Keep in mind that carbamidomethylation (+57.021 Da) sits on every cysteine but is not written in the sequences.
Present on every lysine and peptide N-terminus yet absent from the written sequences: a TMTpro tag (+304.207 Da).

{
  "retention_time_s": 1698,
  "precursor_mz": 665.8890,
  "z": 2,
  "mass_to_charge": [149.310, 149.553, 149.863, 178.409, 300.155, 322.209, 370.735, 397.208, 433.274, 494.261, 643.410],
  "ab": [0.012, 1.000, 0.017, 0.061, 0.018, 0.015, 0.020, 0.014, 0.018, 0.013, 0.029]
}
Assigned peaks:
* 300.155 = y3
* 397.208 = y4
* 433.274 = b1
* 494.261 = y5
* 643.410 = b3
Candidate sequences:
1) QPLPPPPPPS (strong)
Cleavages seen: 5 of 9
Protein: CDK2-associated and cullin domain-containing protein 1 (CACUL1, Q86Y37)

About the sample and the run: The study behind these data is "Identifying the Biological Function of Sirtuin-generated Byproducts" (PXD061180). Species of origin: Homo sapiens. Conditions of this sample: strain: HCT116; material: cell lysate; extract: soluble fraction after 48-58 °C heat gradient; multiplexed treatments: water control, O-acetyl-ADP-ribose, ADP-ribose, nicotinamide, NAD, AMP (1 mM each). Protein digestion was performed with trypsin. Data were collected with HCD fragmentation on Orbitrap Fusion Lumos.